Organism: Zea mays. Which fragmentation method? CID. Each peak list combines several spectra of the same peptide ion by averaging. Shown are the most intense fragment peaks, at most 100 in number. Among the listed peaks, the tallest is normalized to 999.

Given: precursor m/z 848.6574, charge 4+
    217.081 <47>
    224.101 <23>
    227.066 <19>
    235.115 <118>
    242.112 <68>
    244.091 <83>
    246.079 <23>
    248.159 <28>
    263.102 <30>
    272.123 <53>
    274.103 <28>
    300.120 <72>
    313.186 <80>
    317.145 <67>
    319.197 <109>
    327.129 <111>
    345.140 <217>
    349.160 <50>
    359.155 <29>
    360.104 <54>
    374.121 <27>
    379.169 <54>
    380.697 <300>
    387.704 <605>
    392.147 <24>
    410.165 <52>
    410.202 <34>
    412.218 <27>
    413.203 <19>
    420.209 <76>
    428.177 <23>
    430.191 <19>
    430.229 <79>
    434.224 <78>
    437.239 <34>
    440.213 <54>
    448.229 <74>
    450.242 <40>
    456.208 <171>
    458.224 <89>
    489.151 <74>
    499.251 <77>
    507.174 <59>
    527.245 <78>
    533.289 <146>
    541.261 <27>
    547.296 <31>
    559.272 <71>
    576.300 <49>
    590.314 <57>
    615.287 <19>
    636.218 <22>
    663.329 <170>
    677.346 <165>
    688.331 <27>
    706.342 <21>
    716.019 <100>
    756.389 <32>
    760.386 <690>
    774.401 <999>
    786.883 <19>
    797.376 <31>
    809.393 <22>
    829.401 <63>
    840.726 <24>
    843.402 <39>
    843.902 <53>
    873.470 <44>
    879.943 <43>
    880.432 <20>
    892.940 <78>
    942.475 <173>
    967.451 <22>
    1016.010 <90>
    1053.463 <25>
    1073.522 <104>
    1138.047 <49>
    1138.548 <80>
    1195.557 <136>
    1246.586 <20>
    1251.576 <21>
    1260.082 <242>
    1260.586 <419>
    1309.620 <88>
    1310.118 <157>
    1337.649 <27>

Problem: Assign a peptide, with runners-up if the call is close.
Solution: AGDTITFKNNAGFPHNVVFDEDEVPSGVDATK, 99%

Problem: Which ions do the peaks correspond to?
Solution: 217.08 [internal DT], 224.10 [internal PSG-H2O], 235.12 [internal PH], 242.11 [internal PSG], 244.09 [b3], 248.16 [y2], 263.10 [internal FD], 272.12 [internal GVD], 274.10 [internal GDT], 313.19 [internal NVV], 317.15 [a4], 319.20 [y3], 327.13 [b4-H2O], 345.14 [b4], 349.16 [internal PHN], 359.16 [internal SGVD], 360.10 [internal DED], 374.12 [internal EDE], 387.70 [y8++], 392.15 [internal FDE], 413.20 [internal EVPS], 430.23 [a5], 434.22 [y4], 437.24 [y9++], 440.21 [b5-H2O], 448.23 [internal PHNV], 450.24 [internal HNVV], 456.21 [internal PSGVD], 458.22 [b5], 489.15 [internal DEDE], 507.17 [internal FDED], 527.25 [internal PSGVDA], 533.29 [y5], 541.26 [b6-H2O], 547.30 [internal PHNVV], 559.27 [b6], 590.31 [y6], 615.29 [y12-NH3++], 677.35 [y7], 688.33 [b7-H2O], 706.34 [b7], 716.02 [b20+++], 756.39 [y8-H2O], 774.40 [y8], 797.38 [b22+++], 843.40 [b16++], 843.90 [b16++ iso1], 873.47 [y9], 892.94 [b17++], 942.48 [b18++], 1016.01 [b19++], 1073.52 [b20++], 1138.05 [b21++], 1138.55 [b21++ iso1], 1195.56 [b22++], 1246.59 [y12], 1251.58 [b23-NH3++], 1260.08 [b23++], 1260.59 [b23++ iso1], 1309.62 [b24++], 1310.12 [b24++ iso1], 1337.65 [b13]

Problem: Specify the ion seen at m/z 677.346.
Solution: Identity of m/z 677.346: y7 - the last 7 residues (SGVDATK), charge 1+.

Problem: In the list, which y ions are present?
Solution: y2, y3, y4, y5, y6, y7, y8, y9 and y12.

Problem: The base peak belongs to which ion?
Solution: The ion y8 gives the peak at m/z 774.401; it corresponds to the last 8 residues (PSGVDATK), charge 1+.